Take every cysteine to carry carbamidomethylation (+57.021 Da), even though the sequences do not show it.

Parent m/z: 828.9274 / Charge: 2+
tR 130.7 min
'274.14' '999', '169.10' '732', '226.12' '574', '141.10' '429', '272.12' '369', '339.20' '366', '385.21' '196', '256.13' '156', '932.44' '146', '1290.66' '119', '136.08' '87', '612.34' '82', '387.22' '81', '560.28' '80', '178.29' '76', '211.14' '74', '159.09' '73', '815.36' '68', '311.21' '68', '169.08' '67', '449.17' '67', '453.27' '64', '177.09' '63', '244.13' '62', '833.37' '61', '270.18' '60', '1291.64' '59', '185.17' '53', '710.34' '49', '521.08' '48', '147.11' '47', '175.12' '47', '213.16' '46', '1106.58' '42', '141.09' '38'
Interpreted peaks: y2 = 177.09 | y3 = 274.14 | y4 = 387.22 | y6 = 612.34 | b3 = 272.12 | b4 = 385.21 | b9 = 932.44 | y3-H2O = 256.13 | b7-H2O = 710.34 | a3 = 244.13 | LPQ internal = 339.20 | DEFG internal = 449.17
Plausible peptides:
1. DGVLVDEFGLPQIPAS, 0.90
Calculated monoisotopic mass: 1655.8407 Da
Precursor error: -0.2 ppm
Measured neutral mass: 1655.840 Da

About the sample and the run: The sample was prepared from Homo sapiens. Sample conditions: strain: OSU-CLL; material: cells; treatment: alkyne-tagged analog 19; time: 2 h; extract: click-chemistry biotin azide streptavidin pull-down, tryptic digest. Proteins were digested with trypsin. Acquisition: HCD on Orbitrap Fusion Lumos.